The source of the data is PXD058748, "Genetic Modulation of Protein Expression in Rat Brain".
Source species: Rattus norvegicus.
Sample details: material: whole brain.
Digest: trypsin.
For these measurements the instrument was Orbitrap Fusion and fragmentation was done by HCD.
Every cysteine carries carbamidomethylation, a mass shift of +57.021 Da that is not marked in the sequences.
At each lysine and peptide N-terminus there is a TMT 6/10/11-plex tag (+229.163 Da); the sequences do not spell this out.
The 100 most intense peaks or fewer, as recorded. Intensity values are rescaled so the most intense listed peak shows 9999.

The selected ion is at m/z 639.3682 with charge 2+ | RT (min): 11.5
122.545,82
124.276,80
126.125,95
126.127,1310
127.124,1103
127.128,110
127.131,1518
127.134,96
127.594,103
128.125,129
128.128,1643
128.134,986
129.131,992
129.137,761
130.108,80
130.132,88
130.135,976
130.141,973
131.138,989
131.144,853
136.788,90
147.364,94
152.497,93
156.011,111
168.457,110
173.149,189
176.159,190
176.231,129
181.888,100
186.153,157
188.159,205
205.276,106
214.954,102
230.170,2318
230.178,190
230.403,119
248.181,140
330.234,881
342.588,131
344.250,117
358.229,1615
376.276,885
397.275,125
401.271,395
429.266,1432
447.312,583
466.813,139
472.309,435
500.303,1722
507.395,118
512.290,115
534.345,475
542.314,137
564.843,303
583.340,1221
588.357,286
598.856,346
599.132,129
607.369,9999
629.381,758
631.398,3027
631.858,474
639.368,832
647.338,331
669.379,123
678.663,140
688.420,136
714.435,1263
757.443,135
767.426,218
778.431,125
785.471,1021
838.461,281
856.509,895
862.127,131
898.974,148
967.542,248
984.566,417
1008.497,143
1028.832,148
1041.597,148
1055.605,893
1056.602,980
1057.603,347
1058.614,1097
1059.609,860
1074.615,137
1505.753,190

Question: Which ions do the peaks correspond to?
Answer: y1 (376.276), y2 (447.312), y3 (534.345), y4 (631.398), y5 (778.431), b1 (358.229), b2 (429.266), b3 (500.303), b4 (647.338), y5-CH4SO (714.435), y6-CH4SO (785.471), y7-CH4SO (856.509), b4-CH4SO (583.340), b6-CH4SO (767.426), b7-CH4SO (838.461), a1 (330.234), a2 (401.271), a3 (472.309), parent-CH4SO++ (607.369), parent++ (639.368), cleaved tag (230.170), reporter ion (126.125), reporter ion (126.127), reporter ion (127.124), reporter ion (127.128), reporter ion (127.131), reporter ion (127.134), reporter ion (128.125), reporter ion (128.128), reporter ion (128.134), reporter ion (129.131), reporter ion (129.137), reporter ion (130.132), reporter ion (130.135), reporter ion (130.141), reporter ion (131.138), reporter ion (131.144)

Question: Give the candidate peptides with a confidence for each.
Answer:
1. QAAM[+15.9949]PSAK (99%)

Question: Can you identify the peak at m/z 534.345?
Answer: m/z 534.345 represents y3, namely the last 3 residues (SAK), charge 1+.